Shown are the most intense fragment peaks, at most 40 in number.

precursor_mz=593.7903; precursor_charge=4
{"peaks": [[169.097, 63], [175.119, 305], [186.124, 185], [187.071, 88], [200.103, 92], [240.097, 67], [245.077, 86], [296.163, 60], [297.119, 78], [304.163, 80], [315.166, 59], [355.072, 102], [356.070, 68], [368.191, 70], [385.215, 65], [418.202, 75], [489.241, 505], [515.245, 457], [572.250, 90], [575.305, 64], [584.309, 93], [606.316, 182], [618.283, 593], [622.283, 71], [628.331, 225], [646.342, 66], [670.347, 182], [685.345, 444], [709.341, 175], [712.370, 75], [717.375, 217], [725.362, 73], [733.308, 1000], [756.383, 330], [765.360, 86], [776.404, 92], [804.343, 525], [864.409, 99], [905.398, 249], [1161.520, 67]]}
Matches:
1. KADEALGAAQK[Carbamidomethyl]AQQTADEANER, 70%
Peak annotations:
175.119,y1
187.071,int. AD
200.103,int. AQ
245.077,int. DE
304.163,y2
315.166,b3
418.202,y3
489.241,y4
515.245,b5
572.250,y10-H2O 2+
606.316,b12 2+
618.283,y5
628.331,b6
670.347,b13 2+
685.345,b7
709.341,y12 2+
725.362,b14-H2O 2+
733.308,y6
756.383,b8
776.404,b15-NH3 2+
804.343,y7
864.409,y16-NH3 2+
905.398,y8
1161.520,y10

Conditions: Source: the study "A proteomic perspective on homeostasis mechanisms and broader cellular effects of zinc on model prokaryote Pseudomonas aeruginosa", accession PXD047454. Sample origin: Pseudomonas aeruginosa PAO1. Cell pellets lysed in HEPES/SDS, benzonase, DTT/iodoacetamide, magnetic bead (SP3-like) clean-up, trypsin digestion; C18 nanoLC 240-min gradient on Q Exactive, DDA top10 and DIA 24 m/z windows. Recorded for this sample: material: cells; medium: M9 minimal medium; time: 16 h (mid-log phase). The peptides result from digestion with trypsin. Run on Q Exactive.